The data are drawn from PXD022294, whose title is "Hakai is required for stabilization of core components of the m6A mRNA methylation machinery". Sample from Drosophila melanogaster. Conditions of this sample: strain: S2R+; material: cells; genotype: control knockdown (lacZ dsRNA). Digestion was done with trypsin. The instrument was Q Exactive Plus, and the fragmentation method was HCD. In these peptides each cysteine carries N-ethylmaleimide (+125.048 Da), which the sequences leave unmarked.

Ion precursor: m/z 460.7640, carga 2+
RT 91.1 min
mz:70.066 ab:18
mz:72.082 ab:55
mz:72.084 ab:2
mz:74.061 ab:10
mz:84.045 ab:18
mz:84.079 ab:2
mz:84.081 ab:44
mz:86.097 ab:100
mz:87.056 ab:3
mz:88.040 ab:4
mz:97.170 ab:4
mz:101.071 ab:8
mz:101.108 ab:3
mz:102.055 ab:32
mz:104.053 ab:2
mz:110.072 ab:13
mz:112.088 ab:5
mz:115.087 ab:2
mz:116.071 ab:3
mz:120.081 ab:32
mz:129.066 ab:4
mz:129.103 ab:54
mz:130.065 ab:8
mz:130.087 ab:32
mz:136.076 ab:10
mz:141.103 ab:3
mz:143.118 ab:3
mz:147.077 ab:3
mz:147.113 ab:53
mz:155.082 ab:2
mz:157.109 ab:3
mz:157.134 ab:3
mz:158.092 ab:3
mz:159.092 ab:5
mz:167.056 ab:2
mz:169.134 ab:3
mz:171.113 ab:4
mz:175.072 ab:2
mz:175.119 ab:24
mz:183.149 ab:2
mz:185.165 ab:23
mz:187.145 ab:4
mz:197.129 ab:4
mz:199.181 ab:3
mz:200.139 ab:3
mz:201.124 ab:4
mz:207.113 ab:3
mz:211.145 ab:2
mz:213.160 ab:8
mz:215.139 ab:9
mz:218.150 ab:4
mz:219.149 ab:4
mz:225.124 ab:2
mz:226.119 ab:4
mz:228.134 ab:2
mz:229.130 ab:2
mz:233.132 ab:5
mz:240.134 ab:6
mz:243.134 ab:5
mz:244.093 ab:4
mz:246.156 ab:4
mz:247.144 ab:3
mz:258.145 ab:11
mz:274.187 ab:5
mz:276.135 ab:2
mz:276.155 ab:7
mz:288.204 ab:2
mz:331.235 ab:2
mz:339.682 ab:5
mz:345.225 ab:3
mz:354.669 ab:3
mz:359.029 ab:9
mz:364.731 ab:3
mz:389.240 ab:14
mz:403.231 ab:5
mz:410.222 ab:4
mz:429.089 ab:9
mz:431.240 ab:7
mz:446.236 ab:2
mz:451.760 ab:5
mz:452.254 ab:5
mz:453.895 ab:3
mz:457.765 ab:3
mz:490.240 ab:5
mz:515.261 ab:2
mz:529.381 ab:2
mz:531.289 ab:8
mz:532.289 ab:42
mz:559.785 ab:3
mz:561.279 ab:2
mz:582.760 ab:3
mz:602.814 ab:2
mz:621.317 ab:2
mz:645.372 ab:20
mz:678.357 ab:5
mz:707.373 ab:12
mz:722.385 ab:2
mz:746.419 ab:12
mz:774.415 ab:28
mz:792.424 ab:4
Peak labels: {"y1 +K": 147.113, "y2 +E": 276.155, "y3 +L": 389.240, "b4": 532.289, "b5 +L": 645.372, "b6 +E": 774.415, "y1-18": 129.103, "y1-17": 130.087, "y2-18": 258.145, "b4-17": 515.261, "a6": 746.419, "precursor-18(2+)": 451.760, "precursor-17(2+)": 452.254, "imm(E-18)": 84.045, "imm(K-17)": 84.081, "imm(L/I)": 86.097, "imm(D)": 88.040, "imm(K)": 101.108, "imm(E)": 102.055, "imm(R-17)": 112.088, "imm(F)": 120.081}
Possible sequences:
1) RLFDLEK (confidence 85%)
2) none of these (confidence 15%)
Modifications: none | Elemental formula: C42H69N11O12 | Theoretical neutral mass: 919.5127 Da | Backbone bonds with an ion: 3 of 6 | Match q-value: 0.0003 | Neutral mass: 919.513 Da